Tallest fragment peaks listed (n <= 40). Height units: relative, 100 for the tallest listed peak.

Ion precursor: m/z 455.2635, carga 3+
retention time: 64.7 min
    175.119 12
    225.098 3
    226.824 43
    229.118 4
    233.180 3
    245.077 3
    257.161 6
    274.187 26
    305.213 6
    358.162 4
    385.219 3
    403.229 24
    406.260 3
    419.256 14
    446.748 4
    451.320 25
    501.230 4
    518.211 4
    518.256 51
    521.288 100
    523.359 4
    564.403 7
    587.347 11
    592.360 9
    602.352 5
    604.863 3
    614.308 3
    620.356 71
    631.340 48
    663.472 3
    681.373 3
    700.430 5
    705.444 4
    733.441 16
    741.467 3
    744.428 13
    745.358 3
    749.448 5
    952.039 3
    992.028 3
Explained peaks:
y1 175.119
internal-ID 229.118
internal-DE 245.077
y2-NH3 257.161
y2 274.187
tag ion 305.213
internal-IDE 358.162
y3-H2O 385.219
y3 403.229
b1 406.260
y4-NH3 501.230
y4 518.256
b2 521.288
a3 592.360
y5-NH3 614.308
b3 620.356
y5 631.340
a4 705.444
b4 733.441
y6 744.428
Best match: [TMTpro]-TDVLIDEVR 99%
PTMs: a TMTpro tag on the N-terminus | Explained intensity: 73% | Bond coverage: 8 of 8 | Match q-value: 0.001 | Order not shown by the fragments: none

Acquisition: Proteolysis: trypsin. The measurements were made on Orbitrap Fusion Lumos.